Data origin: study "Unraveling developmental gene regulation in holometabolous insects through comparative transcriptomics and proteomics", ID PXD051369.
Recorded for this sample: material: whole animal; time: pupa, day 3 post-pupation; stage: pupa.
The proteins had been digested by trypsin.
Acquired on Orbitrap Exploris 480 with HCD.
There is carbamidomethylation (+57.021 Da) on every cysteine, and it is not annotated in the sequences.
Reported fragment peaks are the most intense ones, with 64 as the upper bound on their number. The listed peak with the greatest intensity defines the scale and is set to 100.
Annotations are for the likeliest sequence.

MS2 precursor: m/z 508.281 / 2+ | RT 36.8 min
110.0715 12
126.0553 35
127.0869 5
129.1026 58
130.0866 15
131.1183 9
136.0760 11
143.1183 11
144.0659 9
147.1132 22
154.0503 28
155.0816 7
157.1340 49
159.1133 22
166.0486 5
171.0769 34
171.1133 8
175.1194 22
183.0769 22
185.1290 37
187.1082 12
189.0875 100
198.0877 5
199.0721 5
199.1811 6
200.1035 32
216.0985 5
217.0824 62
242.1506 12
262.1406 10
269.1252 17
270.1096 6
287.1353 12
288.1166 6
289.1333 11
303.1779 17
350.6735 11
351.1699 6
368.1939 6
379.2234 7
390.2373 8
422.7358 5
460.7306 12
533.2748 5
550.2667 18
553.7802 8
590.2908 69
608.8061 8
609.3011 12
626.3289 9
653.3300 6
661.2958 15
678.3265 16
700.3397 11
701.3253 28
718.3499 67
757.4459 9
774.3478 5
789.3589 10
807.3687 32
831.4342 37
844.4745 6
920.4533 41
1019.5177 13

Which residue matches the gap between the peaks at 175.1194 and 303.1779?
A gap of 128.0585 fits glutamine (Q), residue mass 128.0586.

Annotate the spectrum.
y1 = 175.1194 | y2 = 303.1779 | y4 = 533.2748 | y5 = 590.2908 | y6 = 718.3499 | y7 = 831.4342 | b2 = 185.1290 | y5-NH3²⁺ = 287.1353 | y6-H2O = 700.3397 | y6-NH3 = 701.3253 | y6-H2O²⁺ = 350.6735 | a2 = 157.1340

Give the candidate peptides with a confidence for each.
ALIQGTEQR
Chance of being right: 99%
Likely interfering peptide: SEAQSVLEQCKDK, 3+, precursor 507.91. Ions: y1 = 147.1132 | b2 = 217.0824 | y2 = 262.1406 | y3 = 390.2373 | y4 = 550.2667 | y5 = 678.3265 | y6 = 807.3687 | y7 = 920.4533 | y8 = 1019.5177